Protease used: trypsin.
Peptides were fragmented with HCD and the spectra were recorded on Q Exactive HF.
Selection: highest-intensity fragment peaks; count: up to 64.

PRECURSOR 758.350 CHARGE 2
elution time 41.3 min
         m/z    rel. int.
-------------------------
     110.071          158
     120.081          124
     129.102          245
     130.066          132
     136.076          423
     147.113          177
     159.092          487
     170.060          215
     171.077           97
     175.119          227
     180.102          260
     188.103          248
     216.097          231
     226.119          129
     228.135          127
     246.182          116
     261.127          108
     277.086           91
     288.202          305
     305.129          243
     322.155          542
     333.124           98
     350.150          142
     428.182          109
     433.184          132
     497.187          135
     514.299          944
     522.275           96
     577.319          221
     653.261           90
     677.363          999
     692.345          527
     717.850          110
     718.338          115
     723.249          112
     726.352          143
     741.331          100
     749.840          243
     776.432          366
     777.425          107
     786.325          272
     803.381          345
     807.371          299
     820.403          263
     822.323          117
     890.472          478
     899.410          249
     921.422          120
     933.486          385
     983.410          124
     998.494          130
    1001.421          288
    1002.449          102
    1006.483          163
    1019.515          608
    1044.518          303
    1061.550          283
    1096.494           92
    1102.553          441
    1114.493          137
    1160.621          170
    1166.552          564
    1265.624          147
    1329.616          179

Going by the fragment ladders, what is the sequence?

The precursor sits at m/z 758.350 with charge 2+, so the neutral mass is 1514.685 Da.

With water plus a proton (19.018) as the starting point, the y ladder from the C-terminus reads:
y1 175.119: +156.101 = R
y2 288.202: +113.083 = L/I
y4 514.299: +226.097 = possibly E + P
y5 677.363: +163.064 = Y
y6 776.432: +99.069 = V
y7 890.472: +114.040 = N
y8 1019.515: +129.043 = E
y9 1166.552: +147.037 = M(+15.99)
y10 1329.616: +163.064 = Y
Difference between MH+ and the last y ion: 186.08 = W

Take a proton (1.007) as the start and read the b series from the N-terminus:
b2 350.150: +349.143 = possibly W + Y
b3 497.187: +147.037 = M(+15.99)

These singly charged ions give only part of the sequence: WYM(ox)ENVY(226.097 Da)LR. Any L could be I.

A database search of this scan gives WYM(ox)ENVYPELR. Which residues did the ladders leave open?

226.097 = PE (calculated 226.095)
Calculated mass 1514.686 Da; observed 1514.685 Da.

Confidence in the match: 0.99
Fragment ions: 136.076 is imm Y, 159.092 is imm W, 175.119 is y1+, 277.086 is internal M(ox)E, 288.202 is y2+, 322.155 is a2+, 350.150 is b2+, 433.184 is b3-CH4SO+, 497.187 is b3+, 514.299 is y4+, 677.363 is y5+, 723.249 is b5-NH3+, 726.352 is prec-CH4SO++, 749.840 is prec-NH3++, 776.432 is y6+, 890.472 is y7+, 1019.515 is y8+, 1102.553 is y9-CH4SO+, 1166.552 is y9+, 1265.624 is y10-CH4SO+, 1329.616 is y10+